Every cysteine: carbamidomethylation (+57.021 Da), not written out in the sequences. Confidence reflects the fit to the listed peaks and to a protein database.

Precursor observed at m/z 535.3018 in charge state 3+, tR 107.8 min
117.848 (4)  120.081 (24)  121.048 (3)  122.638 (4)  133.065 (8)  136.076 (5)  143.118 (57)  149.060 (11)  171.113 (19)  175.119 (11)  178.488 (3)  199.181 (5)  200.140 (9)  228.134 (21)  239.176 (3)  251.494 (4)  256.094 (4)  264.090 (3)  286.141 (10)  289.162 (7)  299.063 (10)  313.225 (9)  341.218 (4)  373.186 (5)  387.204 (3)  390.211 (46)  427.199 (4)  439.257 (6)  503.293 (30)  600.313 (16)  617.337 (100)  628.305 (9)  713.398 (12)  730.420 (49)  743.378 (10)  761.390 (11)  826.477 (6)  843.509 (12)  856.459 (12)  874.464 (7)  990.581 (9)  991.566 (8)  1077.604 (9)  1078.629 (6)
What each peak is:
- y1 +R, 175.119
- y2 +N, 289.162
- y3 +T, 390.211
- y4 +I, 503.293
- y5 +N, 617.337
- y6 +L, 730.420
- y7 +L, 843.509
- y8 +F, 990.581
- y9 +S, 1077.604
- b2 +GL, 171.113
- b3 +G, 228.134
- b4 +L, 341.218
- b8, 761.390
- b9 +L, 874.464
- y3-NH3, 373.186
- y5-NH3, 600.313
- y6-NH3, 713.398
- y7-NH3, 826.477
- b8-H2O, 743.378
- b9-H2O, 856.459
- a2, 143.118
- a3, 200.140
- a4, 313.225
- int. GLD, 286.141
- F immonium, 120.081
Putative IDs:
* GLGLDASFLLNITNR [0.99]
Formula: C71H118N20O22
Calculated mass: 1602.8730 Da
Bonds covered: 12 of 14
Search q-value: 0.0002
From protein: 5'-3' exoribonuclease 1 (XRN1, P22147)
Location: 1223-1237
Species: Saccharomyces cerevisiae

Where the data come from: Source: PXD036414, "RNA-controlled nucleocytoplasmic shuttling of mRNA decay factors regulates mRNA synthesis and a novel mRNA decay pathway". Sample: Saccharomyces cerevisiae. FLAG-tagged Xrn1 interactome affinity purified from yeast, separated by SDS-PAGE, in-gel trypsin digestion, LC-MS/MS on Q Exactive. Sample details: treatment: anti-FLAG pull-down (bait Xrn1-FLAG); extract: SDS-PAGE in-gel tryptic digest. Peptides were generated by digestion with trypsin. The instrument in this experiment was Q Exactive; ions were fragmented by HCD.